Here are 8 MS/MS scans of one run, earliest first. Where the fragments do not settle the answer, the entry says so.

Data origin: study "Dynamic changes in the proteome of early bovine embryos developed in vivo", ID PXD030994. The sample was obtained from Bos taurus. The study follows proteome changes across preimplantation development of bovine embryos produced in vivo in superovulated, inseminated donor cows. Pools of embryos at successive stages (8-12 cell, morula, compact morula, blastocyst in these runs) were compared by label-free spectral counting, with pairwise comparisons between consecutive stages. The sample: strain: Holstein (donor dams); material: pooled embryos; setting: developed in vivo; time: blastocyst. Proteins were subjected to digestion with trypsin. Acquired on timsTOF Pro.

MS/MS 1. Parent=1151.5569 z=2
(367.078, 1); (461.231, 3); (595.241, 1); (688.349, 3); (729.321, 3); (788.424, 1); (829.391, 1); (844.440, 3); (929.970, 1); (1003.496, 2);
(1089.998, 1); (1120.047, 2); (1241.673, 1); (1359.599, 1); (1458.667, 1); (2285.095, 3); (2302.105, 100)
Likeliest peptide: GGWGSGNLGAGM(ox)AGGLVGVGGIQGEK, low
Identified fragments:
(367.078, 1) unassigned; (461.231, 3) y4; (595.241, 1) unassigned; (688.349, 3) y7; (729.321, 3) b8; (788.424, 1) unassigned; (829.391, 1) unassigned; (844.440, 3) y9; (929.970, 1) unassigned; (1003.496, 2) unassigned;
(1089.998, 1) unassigned; (1120.047, 2) unassigned; (1241.673, 1) y14; (1359.599, 1) b16; (1458.667, 1) b17; (2285.095, 3) unassigned; (2302.105, 100) parent

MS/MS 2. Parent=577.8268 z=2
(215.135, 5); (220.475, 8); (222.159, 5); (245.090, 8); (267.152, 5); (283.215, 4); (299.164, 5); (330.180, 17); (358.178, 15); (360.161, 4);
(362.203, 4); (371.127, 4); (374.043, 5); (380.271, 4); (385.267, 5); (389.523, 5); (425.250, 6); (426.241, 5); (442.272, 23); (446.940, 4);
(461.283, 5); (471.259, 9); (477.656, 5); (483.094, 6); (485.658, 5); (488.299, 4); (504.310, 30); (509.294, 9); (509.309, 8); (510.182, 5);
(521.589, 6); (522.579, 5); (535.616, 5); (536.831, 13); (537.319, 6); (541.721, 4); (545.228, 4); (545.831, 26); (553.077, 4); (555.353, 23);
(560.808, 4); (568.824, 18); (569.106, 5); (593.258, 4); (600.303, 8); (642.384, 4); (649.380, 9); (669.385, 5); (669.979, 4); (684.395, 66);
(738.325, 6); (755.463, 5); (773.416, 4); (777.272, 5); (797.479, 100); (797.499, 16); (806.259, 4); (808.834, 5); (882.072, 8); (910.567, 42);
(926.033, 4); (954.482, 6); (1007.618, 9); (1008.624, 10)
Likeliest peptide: M(ox)PLIELGPLR, very high
Theoretical neutral mass: 1153.6529 Da
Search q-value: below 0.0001
Taxon: Bos taurus
Identified fragments:
(215.135, 5) unassigned; (220.475, 8) unassigned; (222.159, 5) unassigned; (245.090, 8) b2; (267.152, 5) unassigned; (283.215, 4) unassigned; (299.164, 5) unassigned; (330.180, 17) a3; (358.178, 15) b3; (360.161, 4) unassigned;
(362.203, 4) unassigned; (371.127, 4) unassigned; (374.043, 5) unassigned; (380.271, 4) unassigned; (385.267, 5) unassigned; (389.523, 5) unassigned; (425.250, 6) y4-NH3; (426.241, 5) unassigned; (442.272, 23) y4; (446.940, 4) unassigned;
(461.283, 5) unassigned; (471.259, 9) b4; (477.656, 5) unassigned; (483.094, 6) unassigned; (485.658, 5) unassigned; (488.299, 4) unassigned; (504.310, 30) y9++; (509.294, 9) unassigned; (509.309, 8) unassigned; (510.182, 5) unassigned;
(521.589, 6) unassigned; (522.579, 5) unassigned; (535.616, 5) unassigned; (536.831, 13) unassigned; (537.319, 6) unassigned; (541.721, 4) unassigned; (545.228, 4) unassigned; (545.831, 26) parent-CH4SO++; (553.077, 4) unassigned; (555.353, 23) y5;
(560.808, 4) unassigned; (568.824, 18) parent-H2O++; (569.106, 5) unassigned; (593.258, 4) unassigned; (600.303, 8) b5; (642.384, 4) unassigned; (649.380, 9) unassigned; (669.385, 5) unassigned; (669.979, 4) unassigned; (684.395, 66) y6;
(738.325, 6) unassigned; (755.463, 5) unassigned; (773.416, 4) unassigned; (777.272, 5) unassigned; (797.479, 100) y7; (797.499, 16) unassigned; (806.259, 4) unassigned; (808.834, 5) unassigned; (882.072, 8) unassigned; (910.567, 42) y8;
(926.033, 4) unassigned; (954.482, 6) unassigned; (1007.618, 9) y9; (1008.624, 10) y9 isotope

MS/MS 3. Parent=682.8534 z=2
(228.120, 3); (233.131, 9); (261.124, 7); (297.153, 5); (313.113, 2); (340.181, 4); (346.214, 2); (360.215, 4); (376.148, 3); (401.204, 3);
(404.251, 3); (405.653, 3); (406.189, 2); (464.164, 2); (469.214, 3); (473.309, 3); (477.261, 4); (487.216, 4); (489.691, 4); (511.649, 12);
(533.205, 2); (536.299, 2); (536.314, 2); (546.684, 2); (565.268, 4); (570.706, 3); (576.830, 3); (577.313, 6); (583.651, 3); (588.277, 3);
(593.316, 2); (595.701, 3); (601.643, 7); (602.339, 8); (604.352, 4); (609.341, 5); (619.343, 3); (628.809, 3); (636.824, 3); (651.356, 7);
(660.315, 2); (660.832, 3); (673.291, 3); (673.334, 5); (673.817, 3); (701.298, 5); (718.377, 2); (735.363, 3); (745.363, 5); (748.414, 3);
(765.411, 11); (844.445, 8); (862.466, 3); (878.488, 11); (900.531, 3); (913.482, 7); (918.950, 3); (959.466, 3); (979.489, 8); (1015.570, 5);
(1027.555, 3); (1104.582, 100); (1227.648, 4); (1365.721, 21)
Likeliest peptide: M(ox)LPELYELVNK, very high
Theoretical neutral mass: 1363.7057 Da
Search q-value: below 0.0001
Taxon: Bos taurus
Identified fragments:
(228.120, 3) unassigned; (233.131, 9) a2; (261.124, 7) b2; (297.153, 5) unassigned; (313.113, 2) unassigned; (340.181, 4) internal-LPE; (346.214, 2) unassigned; (360.215, 4) y3; (376.148, 3) unassigned; (401.204, 3) unassigned;
(404.251, 3) unassigned; (405.653, 3) unassigned; (406.189, 2) unassigned; (464.164, 2) unassigned; (469.214, 3) b4-H2O; (473.309, 3) y4; (477.261, 4) unassigned; (487.216, 4) b4; (489.691, 4) unassigned; (511.649, 12) unassigned;
(533.205, 2) unassigned; (536.299, 2) unassigned; (536.314, 2) unassigned; (546.684, 2) unassigned; (565.268, 4) unassigned; (570.706, 3) unassigned; (576.830, 3) unassigned; (577.313, 6) unassigned; (583.651, 3) unassigned; (588.277, 3) unassigned;
(593.316, 2) unassigned; (595.701, 3) unassigned; (601.643, 7) unassigned; (602.339, 8) y5; (604.352, 4) unassigned; (609.341, 5) y10++; (619.343, 3) unassigned; (628.809, 3) unassigned; (636.824, 3) unassigned; (651.356, 7) unassigned;
(660.315, 2) unassigned; (660.832, 3) unassigned; (673.291, 3) unassigned; (673.334, 5) unassigned; (673.817, 3) unassigned; (701.298, 5) unassigned; (718.377, 2) unassigned; (735.363, 3) unassigned; (745.363, 5) b6-H2O; (748.414, 3) unassigned;
(765.411, 11) y6; (844.445, 8) unassigned; (862.466, 3) unassigned; (878.488, 11) y7; (900.531, 3) unassigned; (913.482, 7) unassigned; (918.950, 3) unassigned; (959.466, 3) unassigned; (979.489, 8) unassigned; (1015.570, 5) unassigned;
(1027.555, 3) unassigned; (1104.582, 100) b9; (1227.648, 4) unassigned; (1365.721, 21) unassigned

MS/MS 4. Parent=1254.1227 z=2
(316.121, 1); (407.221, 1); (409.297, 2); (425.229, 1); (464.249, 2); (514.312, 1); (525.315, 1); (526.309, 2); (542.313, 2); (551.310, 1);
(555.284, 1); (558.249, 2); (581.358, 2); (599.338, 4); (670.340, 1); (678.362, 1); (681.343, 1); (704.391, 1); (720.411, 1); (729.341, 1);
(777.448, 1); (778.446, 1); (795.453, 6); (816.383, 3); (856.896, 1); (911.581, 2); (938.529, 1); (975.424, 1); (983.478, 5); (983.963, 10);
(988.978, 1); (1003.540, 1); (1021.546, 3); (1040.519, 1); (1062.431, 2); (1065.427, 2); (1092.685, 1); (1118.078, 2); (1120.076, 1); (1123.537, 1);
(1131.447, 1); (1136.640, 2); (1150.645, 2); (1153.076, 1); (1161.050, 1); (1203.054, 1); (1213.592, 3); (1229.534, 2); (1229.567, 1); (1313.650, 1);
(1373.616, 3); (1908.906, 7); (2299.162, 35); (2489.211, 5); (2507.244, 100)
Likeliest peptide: LDVTLGPVPEISGPQSTSQNQDPK, high
Theoretical neutral mass: 2506.2551 Da
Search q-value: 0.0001
Taxon: Bos taurus
Identified fragments:
(316.121, 1) unassigned; (407.221, 1) unassigned; (409.297, 2) unassigned; (425.229, 1) unassigned; (464.249, 2) unassigned; (514.312, 1) unassigned; (525.315, 1) unassigned; (526.309, 2) unassigned; (542.313, 2) b5; (551.310, 1) unassigned;
(555.284, 1) unassigned; (558.249, 2) unassigned; (581.358, 2) unassigned; (599.338, 4) b6; (670.340, 1) unassigned; (678.362, 1) unassigned; (681.343, 1) unassigned; (704.391, 1) unassigned; (720.411, 1) unassigned; (729.341, 1) y6;
(777.448, 1) b8-H2O; (778.446, 1) unassigned; (795.453, 6) b8; (816.383, 3) y7; (856.896, 1) y16++; (911.581, 2) unassigned; (938.529, 1) unassigned; (975.424, 1) unassigned; (983.478, 5) y19++; (983.963, 10) unassigned;
(988.978, 1) unassigned; (1003.540, 1) b10-H2O; (1021.546, 3) b10; (1040.519, 1) unassigned; (1062.431, 2) unassigned; (1065.427, 2) unassigned; (1092.685, 1) unassigned; (1118.078, 2) unassigned; (1120.076, 1) unassigned; (1123.537, 1) unassigned;
(1131.447, 1) unassigned; (1136.640, 2) unassigned; (1150.645, 2) unassigned; (1153.076, 1) unassigned; (1161.050, 1) unassigned; (1203.054, 1) unassigned; (1213.592, 3) unassigned; (1229.534, 2) unassigned; (1229.567, 1) y11; (1313.650, 1) unassigned;
(1373.616, 3) y13; (1908.906, 7) y18; (2299.162, 35) unassigned; (2489.211, 5) unassigned; (2507.244, 100) parent

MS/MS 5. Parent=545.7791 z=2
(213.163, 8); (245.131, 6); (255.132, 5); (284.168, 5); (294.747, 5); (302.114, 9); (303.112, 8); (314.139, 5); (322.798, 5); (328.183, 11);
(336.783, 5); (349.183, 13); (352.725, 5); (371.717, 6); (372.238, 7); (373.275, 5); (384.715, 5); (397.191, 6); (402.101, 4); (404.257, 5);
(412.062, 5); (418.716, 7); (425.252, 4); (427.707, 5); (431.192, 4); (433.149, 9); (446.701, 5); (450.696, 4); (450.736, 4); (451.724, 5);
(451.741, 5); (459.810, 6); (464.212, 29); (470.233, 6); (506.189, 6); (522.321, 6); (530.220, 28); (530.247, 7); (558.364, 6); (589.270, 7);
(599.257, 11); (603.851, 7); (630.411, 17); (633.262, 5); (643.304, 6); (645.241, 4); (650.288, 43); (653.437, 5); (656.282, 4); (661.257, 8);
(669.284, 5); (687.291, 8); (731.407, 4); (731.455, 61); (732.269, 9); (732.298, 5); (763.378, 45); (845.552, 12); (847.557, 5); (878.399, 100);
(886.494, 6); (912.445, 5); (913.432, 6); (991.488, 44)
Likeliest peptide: VLDLWDMAK, very high
Theoretical neutral mass: 1089.5529 Da
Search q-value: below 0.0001
Taxon: Bos taurus
Identified fragments:
(213.163, 8) unassigned; (245.131, 6) unassigned; (255.132, 5) unassigned; (284.168, 5) unassigned; (294.747, 5) unassigned; (302.114, 9) unassigned; (303.112, 8) unassigned; (314.139, 5) unassigned; (322.798, 5) unassigned; (328.183, 11) b3;
(336.783, 5) unassigned; (349.183, 13) y3; (352.725, 5) unassigned; (371.717, 6) unassigned; (372.238, 7) unassigned; (373.275, 5) unassigned; (384.715, 5) unassigned; (397.191, 6) unassigned; (402.101, 4) unassigned; (404.257, 5) unassigned;
(412.062, 5) unassigned; (418.716, 7) unassigned; (425.252, 4) unassigned; (427.707, 5) unassigned; (431.192, 4) y7-NH3++; (433.149, 9) internal-WDM; (446.701, 5) unassigned; (450.696, 4) unassigned; (450.736, 4) unassigned; (451.724, 5) unassigned;
(451.741, 5) unassigned; (459.810, 6) unassigned; (464.212, 29) y4; (470.233, 6) unassigned; (506.189, 6) unassigned; (522.321, 6) unassigned; (530.220, 28) internal-DLWD; (530.247, 7) unassigned; (558.364, 6) unassigned; (589.270, 7) unassigned;
(599.257, 11) unassigned; (603.851, 7) unassigned; (630.411, 17) unassigned; (633.262, 5) y5-NH3; (643.304, 6) unassigned; (645.241, 4) unassigned; (650.288, 43) y5; (653.437, 5) unassigned; (656.282, 4) unassigned; (661.257, 8) unassigned;
(669.284, 5) unassigned; (687.291, 8) unassigned; (731.407, 4) unassigned; (731.455, 61) unassigned; (732.269, 9) unassigned; (732.298, 5) unassigned; (763.378, 45) y6; (845.552, 12) unassigned; (847.557, 5) unassigned; (878.399, 100) y7;
(886.494, 6) unassigned; (912.445, 5) unassigned; (913.432, 6) unassigned; (991.488, 44) y8

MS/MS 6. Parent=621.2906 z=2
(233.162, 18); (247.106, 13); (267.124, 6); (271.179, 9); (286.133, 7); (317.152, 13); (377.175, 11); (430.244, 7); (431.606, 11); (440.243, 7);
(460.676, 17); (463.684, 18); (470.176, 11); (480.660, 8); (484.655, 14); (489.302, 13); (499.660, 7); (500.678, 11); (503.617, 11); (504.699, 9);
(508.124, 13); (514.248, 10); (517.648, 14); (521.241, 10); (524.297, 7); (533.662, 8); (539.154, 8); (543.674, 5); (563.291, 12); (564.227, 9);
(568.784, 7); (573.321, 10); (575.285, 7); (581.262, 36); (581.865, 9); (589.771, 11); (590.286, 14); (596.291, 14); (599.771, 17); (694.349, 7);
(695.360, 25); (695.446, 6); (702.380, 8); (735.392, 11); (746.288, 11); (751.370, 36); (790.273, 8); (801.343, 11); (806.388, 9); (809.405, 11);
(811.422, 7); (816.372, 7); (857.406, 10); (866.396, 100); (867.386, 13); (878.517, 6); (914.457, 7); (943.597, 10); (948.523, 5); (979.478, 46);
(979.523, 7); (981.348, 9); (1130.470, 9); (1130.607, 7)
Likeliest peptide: DFLDGLGFSDR, very high
Theoretical neutral mass: 1240.5724 Da
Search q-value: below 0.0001
Identified fragments:
(233.162, 18) unassigned; (247.106, 13) unassigned; (267.124, 6) unassigned; (271.179, 9) unassigned; (286.133, 7) unassigned; (317.152, 13) unassigned; (377.175, 11) y3; (430.244, 7) unassigned; (431.606, 11) unassigned; (440.243, 7) unassigned;
(460.676, 17) unassigned; (463.684, 18) unassigned; (470.176, 11) unassigned; (480.660, 8) unassigned; (484.655, 14) unassigned; (489.302, 13) unassigned; (499.660, 7) unassigned; (500.678, 11) unassigned; (503.617, 11) unassigned; (504.699, 9) unassigned;
(508.124, 13) unassigned; (514.248, 10) unassigned; (517.648, 14) unassigned; (521.241, 10) unassigned; (524.297, 7) unassigned; (533.662, 8) unassigned; (539.154, 8) unassigned; (543.674, 5) unassigned; (563.291, 12) unassigned; (564.227, 9) unassigned;
(568.784, 7) unassigned; (573.321, 10) unassigned; (575.285, 7) unassigned; (581.262, 36) y5; (581.865, 9) unassigned; (589.771, 11) unassigned; (590.286, 14) unassigned; (596.291, 14) unassigned; (599.771, 17) unassigned; (694.349, 7) y6;
(695.360, 25) unassigned; (695.446, 6) unassigned; (702.380, 8) unassigned; (735.392, 11) unassigned; (746.288, 11) unassigned; (751.370, 36) y7; (790.273, 8) unassigned; (801.343, 11) unassigned; (806.388, 9) unassigned; (809.405, 11) unassigned;
(811.422, 7) unassigned; (816.372, 7) unassigned; (857.406, 10) unassigned; (866.396, 100) y8; (867.386, 13) unassigned; (878.517, 6) unassigned; (914.457, 7) unassigned; (943.597, 10) unassigned; (948.523, 5) unassigned; (979.478, 46) y9;
(979.523, 7) unassigned; (981.348, 9) unassigned; (1130.470, 9) unassigned; (1130.607, 7) unassigned

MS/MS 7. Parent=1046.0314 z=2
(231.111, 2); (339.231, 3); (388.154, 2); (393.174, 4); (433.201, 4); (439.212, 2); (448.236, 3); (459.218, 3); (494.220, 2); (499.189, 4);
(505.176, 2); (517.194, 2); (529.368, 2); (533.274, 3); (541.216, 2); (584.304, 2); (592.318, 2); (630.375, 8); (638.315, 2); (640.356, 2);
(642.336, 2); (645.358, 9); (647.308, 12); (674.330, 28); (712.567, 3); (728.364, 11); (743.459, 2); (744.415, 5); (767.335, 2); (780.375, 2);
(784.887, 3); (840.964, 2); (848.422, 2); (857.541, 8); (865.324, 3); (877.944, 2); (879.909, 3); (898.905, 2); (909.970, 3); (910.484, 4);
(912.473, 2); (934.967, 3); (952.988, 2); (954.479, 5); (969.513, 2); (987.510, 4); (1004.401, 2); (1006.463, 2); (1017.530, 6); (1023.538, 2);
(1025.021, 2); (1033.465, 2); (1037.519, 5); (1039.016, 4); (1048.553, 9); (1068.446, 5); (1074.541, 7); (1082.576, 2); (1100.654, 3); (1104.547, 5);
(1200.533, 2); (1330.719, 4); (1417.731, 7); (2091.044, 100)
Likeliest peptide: GVFEVIVDQSPFVPEETAK, high
Theoretical neutral mass: 2090.0572 Da
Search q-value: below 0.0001
Taxon: Bos taurus
Identified fragments:
(231.111, 2) unassigned; (339.231, 3) unassigned; (388.154, 2) unassigned; (393.174, 4) unassigned; (433.201, 4) b4; (439.212, 2) unassigned; (448.236, 3) y4; (459.218, 3) unassigned; (494.220, 2) unassigned; (499.189, 4) unassigned;
(505.176, 2) unassigned; (517.194, 2) unassigned; (529.368, 2) unassigned; (533.274, 3) unassigned; (541.216, 2) unassigned; (584.304, 2) unassigned; (592.318, 2) unassigned; (630.375, 8) unassigned; (638.315, 2) unassigned; (640.356, 2) unassigned;
(642.336, 2) unassigned; (645.358, 9) b6; (647.308, 12) unassigned; (674.330, 28) y6; (712.567, 3) unassigned; (728.364, 11) unassigned; (743.459, 2) unassigned; (744.415, 5) b7; (767.335, 2) unassigned; (780.375, 2) unassigned;
(784.887, 3) unassigned; (840.964, 2) unassigned; (848.422, 2) unassigned; (857.541, 8) unassigned; (865.324, 3) unassigned; (877.944, 2) unassigned; (879.909, 3) unassigned; (898.905, 2) unassigned; (909.970, 3) unassigned; (910.484, 4) unassigned;
(912.473, 2) unassigned; (934.967, 3) unassigned; (952.988, 2) unassigned; (954.479, 5) unassigned; (969.513, 2) b9-H2O; (987.510, 4) b9; (1004.401, 2) unassigned; (1006.463, 2) unassigned; (1017.530, 6) y9; (1023.538, 2) unassigned;
(1025.021, 2) unassigned; (1033.465, 2) unassigned; (1037.519, 5) parent-NH3++; (1039.016, 4) unassigned; (1048.553, 9) unassigned; (1068.446, 5) unassigned; (1074.541, 7) b10; (1082.576, 2) unassigned; (1100.654, 3) unassigned; (1104.547, 5) y10;
(1200.533, 2) unassigned; (1330.719, 4) unassigned; (1417.731, 7) b13; (2091.044, 100) parent

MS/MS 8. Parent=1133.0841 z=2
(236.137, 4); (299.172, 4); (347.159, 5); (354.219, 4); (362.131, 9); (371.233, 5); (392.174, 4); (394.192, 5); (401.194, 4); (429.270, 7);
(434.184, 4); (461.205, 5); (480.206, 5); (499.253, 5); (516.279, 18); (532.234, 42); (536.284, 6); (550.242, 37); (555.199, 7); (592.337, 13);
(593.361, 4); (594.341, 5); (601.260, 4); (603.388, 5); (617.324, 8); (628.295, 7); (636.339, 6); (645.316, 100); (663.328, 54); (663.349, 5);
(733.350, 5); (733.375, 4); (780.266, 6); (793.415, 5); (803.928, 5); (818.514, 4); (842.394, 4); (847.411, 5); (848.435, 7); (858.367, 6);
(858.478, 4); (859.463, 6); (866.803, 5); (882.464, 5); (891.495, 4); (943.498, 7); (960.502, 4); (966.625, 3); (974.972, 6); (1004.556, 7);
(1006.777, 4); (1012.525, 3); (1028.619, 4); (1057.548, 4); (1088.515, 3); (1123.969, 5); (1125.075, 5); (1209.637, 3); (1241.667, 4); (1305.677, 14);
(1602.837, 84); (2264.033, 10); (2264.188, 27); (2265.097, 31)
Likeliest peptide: AVYESIPLSPGM(ox)GELLQFVAK, high
Theoretical neutral mass: 2264.1763 Da
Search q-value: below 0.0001
Taxon: Bos taurus
Identified fragments:
(236.137, 4) unassigned; (299.172, 4) unassigned; (347.159, 5) unassigned; (354.219, 4) unassigned; (362.131, 9) unassigned; (371.233, 5) unassigned; (392.174, 4) unassigned; (394.192, 5) unassigned; (401.194, 4) unassigned; (429.270, 7) unassigned;
(434.184, 4) unassigned; (461.205, 5) unassigned; (480.206, 5) unassigned; (499.253, 5) unassigned; (516.279, 18) unassigned; (532.234, 42) b5-H2O; (536.284, 6) unassigned; (550.242, 37) b5; (555.199, 7) unassigned; (592.337, 13) y5;
(593.361, 4) unassigned; (594.341, 5) unassigned; (601.260, 4) internal-PGM(ox)GEL; (603.388, 5) unassigned; (617.324, 8) unassigned; (628.295, 7) unassigned; (636.339, 6) unassigned; (645.316, 100) b6-H2O; (663.328, 54) b6; (663.349, 5) unassigned;
(733.350, 5) unassigned; (733.375, 4) unassigned; (780.266, 6) unassigned; (793.415, 5) y15-NH3++; (803.928, 5) unassigned; (818.514, 4) y7; (842.394, 4) unassigned; (847.411, 5) unassigned; (848.435, 7) unassigned; (858.367, 6) unassigned;
(858.478, 4) y16++; (859.463, 6) unassigned; (866.803, 5) unassigned; (882.464, 5) unassigned; (891.495, 4) unassigned; (943.498, 7) unassigned; (960.502, 4) b9; (966.625, 3) unassigned; (974.972, 6) unassigned; (1004.556, 7) y9;
(1006.777, 4) unassigned; (1012.525, 3) unassigned; (1028.619, 4) unassigned; (1057.548, 4) b10; (1088.515, 3) unassigned; (1123.969, 5) unassigned; (1125.075, 5) unassigned; (1209.637, 3) unassigned; (1241.667, 4) unassigned; (1305.677, 14) y12;
(1602.837, 84) y15; (2264.033, 10) unassigned; (2264.188, 27) unassigned; (2265.097, 31) unassigned